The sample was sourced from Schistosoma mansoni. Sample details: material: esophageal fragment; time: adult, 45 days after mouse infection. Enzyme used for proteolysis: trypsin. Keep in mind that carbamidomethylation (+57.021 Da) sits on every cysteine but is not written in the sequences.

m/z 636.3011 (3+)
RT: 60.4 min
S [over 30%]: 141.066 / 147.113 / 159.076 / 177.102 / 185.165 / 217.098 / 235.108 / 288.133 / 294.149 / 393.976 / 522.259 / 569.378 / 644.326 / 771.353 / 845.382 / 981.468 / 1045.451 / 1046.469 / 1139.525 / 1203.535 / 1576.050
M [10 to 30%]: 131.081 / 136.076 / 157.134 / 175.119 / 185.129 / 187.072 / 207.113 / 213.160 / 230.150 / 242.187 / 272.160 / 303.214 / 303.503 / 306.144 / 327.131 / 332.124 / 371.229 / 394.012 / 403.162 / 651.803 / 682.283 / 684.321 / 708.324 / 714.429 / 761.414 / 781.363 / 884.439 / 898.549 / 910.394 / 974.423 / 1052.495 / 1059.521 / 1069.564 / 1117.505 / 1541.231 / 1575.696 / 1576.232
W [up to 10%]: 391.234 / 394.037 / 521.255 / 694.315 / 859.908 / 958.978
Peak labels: y1+ at 147.113, y2+ at 294.149, y4+ at 522.259, y6+ at 708.324, y7+ at 845.382, y8+ at 974.423, y11+ at 1203.535, y12++ at 651.803, b2+ at 187.072, y2-CH4SO+ at 230.150, y6-CH4SO+ at 644.326, y9-CH4SO+ at 981.468, y10-CH4SO+ at 1052.495, y11-CH4SO+ at 1139.525, b4-H2O+ at 403.162, b14-H2O++ at 684.321, a2+ at 159.076, a3+ at 306.144, SAI internal at 272.160, SAIV internal at 371.229
Likeliest peptide: ADFSAIVSAAEHADVEM[+15.9949]K - almost certain, 99%
Modified residues: oxidation on M17 | Chemical formula: C81H127N21O30S | Theoretical neutral mass: 1905.8778 Da | Matched intensity: 35% | Cleavages seen: 9 of 17 | From protein: Putative arf gtpase-activating protein (A0A3Q0KTV1) | Residues: 229-246 | Species: Schistosoma mansoni | Observed mass: 1905.881 Da | Order not fixed by the main ion series: A1-D2, F3-I6, S8-A10, A13-D14, V15-E16